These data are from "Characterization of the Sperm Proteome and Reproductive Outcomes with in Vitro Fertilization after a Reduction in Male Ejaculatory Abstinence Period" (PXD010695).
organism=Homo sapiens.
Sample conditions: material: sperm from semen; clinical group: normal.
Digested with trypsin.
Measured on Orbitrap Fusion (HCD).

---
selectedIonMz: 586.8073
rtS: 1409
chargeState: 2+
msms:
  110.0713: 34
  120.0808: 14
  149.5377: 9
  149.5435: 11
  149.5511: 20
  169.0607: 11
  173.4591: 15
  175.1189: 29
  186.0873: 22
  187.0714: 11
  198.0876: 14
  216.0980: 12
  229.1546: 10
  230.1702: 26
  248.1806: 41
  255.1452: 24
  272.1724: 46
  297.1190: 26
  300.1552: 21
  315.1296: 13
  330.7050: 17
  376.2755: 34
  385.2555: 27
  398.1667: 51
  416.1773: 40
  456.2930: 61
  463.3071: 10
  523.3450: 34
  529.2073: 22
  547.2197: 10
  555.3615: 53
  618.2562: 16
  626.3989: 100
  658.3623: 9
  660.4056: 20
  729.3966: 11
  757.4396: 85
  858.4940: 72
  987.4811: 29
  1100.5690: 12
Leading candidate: (ac)-GSQTMAVALPR (very strong, 99%)
Mods: acetylation on the N-terminus | Molecular formula: C49H85N15O16S | Theoretical neutral mass: 1171.6019 Da | Error: -1.6 ppm | Matched intensity: 64% | From protein: RIB43A-like with coiled-coils protein 2 (RIBC2, Q9H4K1) | Residues: 2-12
Labelled peaks: y1 at 175.1189, y2 at 272.1724, y3 at 385.2555, y4 at 456.2930, y5 at 555.3615, y6 at 626.3989, y7 at 757.4396, y8 at 858.4940, b2 at 187.0714, b3 at 315.1296, b4 at 416.1773, b5 at 547.2197, b6 at 618.2562, y2-NH3 at 255.1452, b2-H2O at 169.0607, b3-H2O at 297.1190, b4-H2O at 398.1667, b5-H2O at 529.2073, int(SQ-H2O) at 198.0876, int(SQ) at 216.0980